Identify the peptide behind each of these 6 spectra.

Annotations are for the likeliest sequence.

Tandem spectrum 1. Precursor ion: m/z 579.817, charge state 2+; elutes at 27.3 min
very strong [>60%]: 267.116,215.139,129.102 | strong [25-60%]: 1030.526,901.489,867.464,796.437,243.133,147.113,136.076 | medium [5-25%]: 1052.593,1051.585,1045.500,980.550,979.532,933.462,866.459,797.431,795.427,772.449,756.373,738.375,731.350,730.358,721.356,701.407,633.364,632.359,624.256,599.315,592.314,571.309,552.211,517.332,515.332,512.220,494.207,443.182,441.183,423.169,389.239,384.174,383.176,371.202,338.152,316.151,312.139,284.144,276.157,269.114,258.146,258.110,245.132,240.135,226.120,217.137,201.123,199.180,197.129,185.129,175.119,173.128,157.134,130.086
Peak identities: 175.12 [y1+], 240.14 [b2-H2O+], 258.15 [b2+], 515.33 [y4+], 571.31 [precursor-NH3++], 701.41 [y5+], 772.45 [y6+], 901.49 [y7+], 1030.53 [y8+]
Peptide call: KEEAWLLNR
How sure: confident
Calculated mass: 1157.6193 Da | Backbone bonds with an ion: 6 of 8 | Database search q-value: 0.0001 | From protein: Centrosomal protein of 131 kDa (CEP131, Q9UPN4)

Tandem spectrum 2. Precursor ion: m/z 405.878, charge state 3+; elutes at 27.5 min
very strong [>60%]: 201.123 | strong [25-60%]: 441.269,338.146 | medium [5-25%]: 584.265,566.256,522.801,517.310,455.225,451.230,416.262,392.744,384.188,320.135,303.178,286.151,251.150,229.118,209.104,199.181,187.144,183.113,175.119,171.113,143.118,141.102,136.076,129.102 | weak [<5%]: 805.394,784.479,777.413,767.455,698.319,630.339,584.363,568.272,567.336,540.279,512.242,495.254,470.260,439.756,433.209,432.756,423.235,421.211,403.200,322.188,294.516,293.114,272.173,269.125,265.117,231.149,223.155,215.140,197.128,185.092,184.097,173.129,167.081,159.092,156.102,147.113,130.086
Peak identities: 136.08 [immonium Y], 175.12 [y1+], 286.15 [y2-NH3+], 303.18 [y2+], 403.20 [b3-H2O+], 416.26 [y3+], 421.21 [b3+], 517.31 [y4+], 540.28 [a4+], 568.27 [b4+], 630.34 [y5-H2O+], 777.41 [y6-H2O+]
Peptide call: KYEFMTIQR
How sure: confident
Calculated mass: 1214.6118 Da | Backbone bonds with an ion: 6 of 8 | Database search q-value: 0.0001 | From protein: Coiled-coil domain-containing protein 138 (CCDC138, Q96M89)

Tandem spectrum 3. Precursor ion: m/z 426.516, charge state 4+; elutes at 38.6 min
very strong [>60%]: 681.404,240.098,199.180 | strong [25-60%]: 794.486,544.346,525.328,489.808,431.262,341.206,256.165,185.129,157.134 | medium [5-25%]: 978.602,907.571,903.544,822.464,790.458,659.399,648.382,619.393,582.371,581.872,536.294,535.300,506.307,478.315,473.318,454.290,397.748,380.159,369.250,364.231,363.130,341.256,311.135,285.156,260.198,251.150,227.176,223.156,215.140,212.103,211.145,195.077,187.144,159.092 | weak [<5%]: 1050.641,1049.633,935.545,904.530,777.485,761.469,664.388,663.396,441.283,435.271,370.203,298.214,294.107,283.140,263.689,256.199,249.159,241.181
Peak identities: 159.09 [immonium W], 211.15 [b2-NH3+], 441.28 [b4+], 473.32 [y4+], 659.40 [y5+], 663.40 [b11-H2O++], 822.46 [y6+], 935.55 [y7+]
Peptide call: VKNVLITLYWLGRK
How sure: probable
Calculated mass: 1702.0294 Da | Backbone bonds with an ion: 5 of 13 | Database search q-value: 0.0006 | From protein: LIM domain only protein 7 (LMO7, Q8WWI1)

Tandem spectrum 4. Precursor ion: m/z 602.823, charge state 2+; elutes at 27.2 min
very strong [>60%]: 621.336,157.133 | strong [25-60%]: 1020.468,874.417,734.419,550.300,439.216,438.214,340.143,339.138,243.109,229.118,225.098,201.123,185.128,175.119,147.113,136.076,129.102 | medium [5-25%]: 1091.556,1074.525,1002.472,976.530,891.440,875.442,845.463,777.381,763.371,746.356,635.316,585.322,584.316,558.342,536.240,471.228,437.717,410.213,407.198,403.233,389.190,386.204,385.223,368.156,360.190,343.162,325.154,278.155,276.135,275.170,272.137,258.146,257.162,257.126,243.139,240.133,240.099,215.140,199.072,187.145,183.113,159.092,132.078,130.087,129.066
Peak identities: 129.10 [y1-H2O+], 130.09 [y1-NH3+], 147.11 [y1+], 201.12 [a2+], 229.12 [b2+], 257.16 [y2-H2O+], 258.15 [y2-NH3+], 275.17 [y2+], 325.15 [b3-H2O+], 343.16 [b3+], 385.22 [y3-H2O+], 386.20 [y3-NH3+], 403.23 [y3+], 471.23 [b4+], 550.30 [y4+], 621.34 [y5+], 734.42 [y6+], 845.46 [y7-NH3+], 976.53 [y8+], 1074.53 [y9-NH3+], 1091.56 [y9+]
Peptide call: LDNQLAFQQK
How sure: confident
Calculated mass: 1203.6248 Da | Backbone bonds with an ion: 9 of 9 | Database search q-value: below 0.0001 | From protein: Progesterone-induced-blocking factor 1 (PIBF1, Q8WXW3)

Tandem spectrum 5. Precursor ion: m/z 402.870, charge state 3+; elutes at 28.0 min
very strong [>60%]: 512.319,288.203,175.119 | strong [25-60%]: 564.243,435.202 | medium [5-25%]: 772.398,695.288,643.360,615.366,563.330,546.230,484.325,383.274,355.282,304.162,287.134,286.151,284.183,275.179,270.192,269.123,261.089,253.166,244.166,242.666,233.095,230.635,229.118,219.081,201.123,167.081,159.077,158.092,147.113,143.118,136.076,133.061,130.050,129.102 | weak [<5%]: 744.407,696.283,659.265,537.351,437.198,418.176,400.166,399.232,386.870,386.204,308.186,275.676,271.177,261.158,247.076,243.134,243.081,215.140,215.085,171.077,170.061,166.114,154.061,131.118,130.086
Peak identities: 158.09 [y1-NH3+], 175.12 [y1+], 215.14 [int. LE-CO], 233.10 [int. EM-CO], 243.08 [int. EM-H2O], 243.13 [int. LE], 253.17 [b2-NH3+], 261.09 [int. EM], 270.19 [b2+], 286.15 [y2-H2O+], 287.13 [y2-NH3+], 304.16 [y2+], 355.28 [a3+], 383.27 [b3+], 399.23 [int. RLE], 418.18 [y3-NH3+], 435.20 [y3+], 484.33 [a4+], 512.32 [b4+], 546.23 [y4-H2O+], 564.24 [y4+], 615.37 [a5+], 643.36 [b5+], 695.29 [y5+], 744.41 [a6+], 772.40 [b6+]
Peptide call: LRLEMEMER
How sure: confident
Calculated mass: 1205.5897 Da | Backbone bonds with an ion: 7 of 8 | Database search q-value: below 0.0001 | From protein: Unconventional myosin-XVIIIa (MYO18A, Q92614)

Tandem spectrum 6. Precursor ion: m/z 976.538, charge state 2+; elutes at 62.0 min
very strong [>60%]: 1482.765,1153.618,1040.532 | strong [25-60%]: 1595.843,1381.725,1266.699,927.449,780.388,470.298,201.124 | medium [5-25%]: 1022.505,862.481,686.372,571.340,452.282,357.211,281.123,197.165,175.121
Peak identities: 175.12 [y1+], 201.12 [a2+], 357.21 [b3+], 452.28 [b4-H2O+], 470.30 [b4+], 571.34 [b5+], 686.37 [b6+], 780.39 [y6+], 862.48 [y14++], 927.45 [y7+], 1040.53 [y8+], 1153.62 [y9+], 1266.70 [y10+], 1381.73 [y11+], 1482.77 [y12+], 1595.84 [y13+]
Peptide call: DLKITDIIIFFQAVC(cam)R
How sure: confident
Calculated mass: 1951.0601 Da | Backbone bonds with an ion: 10 of 15 | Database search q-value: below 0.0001 | From protein: Myosin-10 (MYH10, P35580)

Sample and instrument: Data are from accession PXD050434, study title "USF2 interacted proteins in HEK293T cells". Source species: Homo sapiens. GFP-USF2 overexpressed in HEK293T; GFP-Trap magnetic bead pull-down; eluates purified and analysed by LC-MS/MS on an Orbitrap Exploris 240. The sample: strain: HEK293T; material: cells; genotype: overexpression of GFP-USF2; treatment: GFP-Trap pull-down (bait GFP-USF2); extract: GFP-Trap eluate. Digestion: trypsin. Instrument = Orbitrap Exploris 240; fragmentation = HCD.